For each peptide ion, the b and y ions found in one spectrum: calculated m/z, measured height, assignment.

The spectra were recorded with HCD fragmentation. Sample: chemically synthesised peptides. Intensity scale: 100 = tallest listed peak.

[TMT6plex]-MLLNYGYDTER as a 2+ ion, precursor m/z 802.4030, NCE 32
405.209 : 100 [y(3)]
361.211 : 59 [b(1)]
175.119 : 57 [y(1)]
474.295 : 54 [b(2)]
701.422 : 39 [b(4)]
587.379 : 35 [b(3)]
1199.597 : 30 [b(8)]
921.507 : 24 [b(6)]
1243.595 : 22 [y(10)]
1017.427 : 20 [y(8)]
1130.511 : 19 [y(9)]
864.485 : 18 [b(5)]
740.321 : 15 [y(6)]
903.384 : 13 [y(7)]
1084.570 : 10 [b(7)]
1429.687 : 7 [b(10)]
304.162 : 6 [y(2)]
520.236 : 6 [y(4)]
1300.645 : 3 [b(9)]

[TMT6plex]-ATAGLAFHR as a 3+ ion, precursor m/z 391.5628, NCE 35
530.314 : 100 [b(4)]
459.246 : 33 [y(3)]
175.119 : 32 [y(1)]
312.178 : 24 [y(2)]
402.255 : 24 [b(2)]
473.292 : 24 [b(3)]
643.398 : 17 [b(5)]
301.207 : 12 [b(1)]
230.127 : 8 [y(3)²⁺]
156.593 : 6 [y(2)²⁺]
265.645 : 6 [y(4)²⁺]
714.435 : 3 [b(6)]
700.389 : 2 [y(6)]

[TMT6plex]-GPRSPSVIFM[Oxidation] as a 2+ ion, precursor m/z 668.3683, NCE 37
512.311 : 100 [b(8)²⁺]
910.531 : 86 [b(7)]
455.769 : 76 [b(7)²⁺]
1023.615 : 65 [b(8)]
166.053 : 63 [y(1)]
313.122 : 47 [y(2)]
585.845 : 37 [b(9)²⁺]
406.235 : 25 [b(6)²⁺]
811.462 : 18 [b(6)]
627.378 : 11 [b(4)]
540.346 : 8 [b(3)]
1170.683 : 7 [b(9)]

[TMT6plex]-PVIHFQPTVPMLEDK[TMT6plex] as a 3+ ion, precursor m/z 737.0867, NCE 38
476.284 : 100 [b(6)²⁺]
961.523 : 80 [y(6)]
338.721 : 74 [b(4)²⁺]
539.375 : 61 [b(3)]
376.276 : 59 [y(1)]
676.434 : 47 [b(4)]
412.255 : 33 [b(5)²⁺]
733.429 : 29 [y(4)]
620.345 : 27 [y(3)]
951.561 : 26 [b(6)]
491.303 : 24 [y(2)]
426.291 : 23 [b(2)]
823.503 : 22 [b(5)]
481.265 : 17 [y(6)²⁺]
864.470 : 15 [y(5)]
575.335 : 7 [b(8)²⁺]
1258.691 : 7 [y(9)]
524.811 : 4 [b(7)²⁺]
1060.591 : 3 [y(7)]
1161.639 : 3 [y(8)]
624.869 : 2 [b(9)²⁺]
673.395 : 2 [b(10)²⁺]

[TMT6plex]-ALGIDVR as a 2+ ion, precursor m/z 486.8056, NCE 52
274.187 : 100 [y(2)]
175.119 : 94 [y(1)]
301.207 : 39 [b(1)]
471.313 : 31 [b(3)]
414.291 : 17 [b(2)]
699.424 : 3 [b(5)]
584.397 : 2 [b(4)]

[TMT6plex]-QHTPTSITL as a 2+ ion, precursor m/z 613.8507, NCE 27
548.303 : 100 [b(8)²⁺]
441.238 : 91 [b(6)²⁺]
497.780 : 67 [b(7)²⁺]
596.335 : 62 [b(3)]
233.150 : 53 [y(2)]
397.722 : 33 [b(5)²⁺]
631.366 : 20 [y(6)]
495.288 : 15 [b(2)]
994.552 : 15 [b(7)]
534.313 : 9 [y(5)]
881.468 : 9 [b(6)]
794.436 : 8 [b(5)]
346.234 : 5 [y(3)]
132.102 : 3 [y(1)]
358.229 : 3 [b(1)]
732.414 : 3 [y(7)]
433.266 : 2 [y(4)]

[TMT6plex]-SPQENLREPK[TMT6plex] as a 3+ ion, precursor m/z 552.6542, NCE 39
473.328 : 100 [y(2)]
670.380 : 81 [y(9)²⁺]
317.202 : 55 [b(1)]
493.303 : 44 [y(6)²⁺]
671.356 : 41 [b(4)]
542.314 : 30 [b(3)]
527.796 : 29 [b(7)²⁺]
376.276 : 23 [y(1)]
785.399 : 23 [b(5)]
592.317 : 22 [b(8)²⁺]
602.371 : 22 [y(3)]
237.168 : 13 [y(2)²⁺]
436.282 : 8 [y(5)²⁺]
557.825 : 6 [y(7)²⁺]
898.483 : 5 [b(6)]
379.740 : 4 [y(4)²⁺]
621.854 : 4 [y(8)²⁺]
1183.627 : 3 [b(8)]
640.843 : 2 [b(9)²⁺]

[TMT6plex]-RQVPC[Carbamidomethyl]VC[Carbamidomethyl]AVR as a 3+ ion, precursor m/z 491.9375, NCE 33
600.813 : 100 [b(8)²⁺]
175.119 : 79 [y(1)]
565.294 : 72 [b(7)²⁺]
861.407 : 58 [y(7)]
431.207 : 51 [y(7)²⁺]
505.255 : 51 [y(4)]
650.347 : 48 [b(9)²⁺]
257.669 : 35 [b(2)²⁺]
435.745 : 35 [b(5)²⁺]
604.324 : 35 [y(5)]
764.354 : 29 [y(6)]
307.203 : 26 [b(3)²⁺]
485.279 : 26 [b(6)²⁺]
345.224 : 12 [y(3)]
355.729 : 10 [b(4)²⁺]
386.271 : 10 [b(1)]
193.639 : 9 [b(1)²⁺]
960.475 : 9 [y(8)]
613.398 : 6 [b(3)]
253.131 : 5 [y(4)²⁺]
274.187 : 4 [y(2)]
302.665 : 4 [y(5)²⁺]
870.482 : 4 [b(5)]
514.330 : 3 [b(2)]
1088.534 : 3 [y(9)]

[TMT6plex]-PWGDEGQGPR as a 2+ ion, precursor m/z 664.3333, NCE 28
643.316 : 100 [y(6)]
685.351 : 87 [b(4)]
514.273 : 31 [y(5)]
814.393 : 18 [b(5)]
999.473 : 13 [b(7)]
513.302 : 10 [b(2)]
1056.495 : 8 [b(8)]
1001.444 : 7 [y(9)]
175.119 : 6 [y(1)]
329.193 : 6 [y(3)]
871.415 : 5 [b(6)]
272.172 : 3 [y(2)]
570.324 : 3 [b(3)]
758.343 : 3 [y(7)]
327.223 : 2 [b(1)]
457.252 : 2 [y(4)]

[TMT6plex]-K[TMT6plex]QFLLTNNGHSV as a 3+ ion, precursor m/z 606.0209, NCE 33
737.943 : 100 [b(9)²⁺]
709.432 : 38 [b(8)²⁺]
652.411 : 32 [b(7)²⁺]
544.865 : 25 [b(5)²⁺]
488.323 : 22 [b(4)²⁺]
595.389 : 21 [b(6)²⁺]
431.781 : 13 [b(3)²⁺]
342.177 : 9 [y(3)]
205.118 : 7 [y(2)]
294.218 : 6 [b(1)²⁺]
358.247 : 6 [b(2)²⁺]
118.086 : 3 [y(1)]
399.199 : 3 [y(4)]
587.428 : 3 [b(1)]
975.639 : 2 [b(4)]
1088.723 : 2 [b(5)]

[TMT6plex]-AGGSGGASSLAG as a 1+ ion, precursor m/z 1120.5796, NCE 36
861.426 : 100 [b(9)]
616.325 : 88 [b(6)]
687.362 : 84 [b(7)]
774.394 : 80 [b(8)]
301.207 : 78 [b(1)]
502.282 : 58 [b(4)]
415.250 : 50 [b(3)]
358.229 : 44 [b(2)]
559.304 : 42 [b(5)]
974.510 : 42 [b(10)]
1045.548 : 21 [b(11)]
147.076 : 2 [y(2)]
260.160 : 1 [y(3)]
820.380 : 1 [y(11)]

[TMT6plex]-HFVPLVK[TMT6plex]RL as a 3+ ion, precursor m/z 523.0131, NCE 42
367.229 : 100 [b(1)]
514.298 : 83 [b(2)]
613.366 : 63 [b(3)]
954.666 : 51 [y(6)]
477.837 : 29 [y(6)²⁺]
600.905 : 23 [y(8)²⁺]
1200.803 : 16 [y(8)]
307.187 : 13 [b(3)²⁺]
1053.735 : 11 [y(7)]
184.118 : 10 [b(1)²⁺]
257.652 : 10 [b(2)²⁺]
527.371 : 10 [y(7)²⁺]
640.418 : 10 [b(7)²⁺]
744.529 : 6 [y(4)]
823.503 : 6 [b(5)]
288.203 : 4 [y(2)]
355.713 : 4 [b(4)²⁺]
857.613 : 4 [y(5)]
645.461 : 3 [y(3)]
132.102 : 1 [y(1)]
372.768 : 1 [y(4)²⁺]

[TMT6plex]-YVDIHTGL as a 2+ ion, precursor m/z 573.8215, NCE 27
607.329 : 100 [b(3)]
429.240 : 87 [b(5)²⁺]
479.763 : 82 [b(6)²⁺]
720.413 : 46 [b(4)]
540.314 : 36 [y(5)]
508.274 : 30 [b(7)²⁺]
290.171 : 20 [y(3)]
427.230 : 15 [y(4)]
857.472 : 13 [b(5)]
189.123 : 4 [y(2)]
132.102 : 3 [y(1)]
393.234 : 3 [b(1)]
492.302 : 3 [b(2)]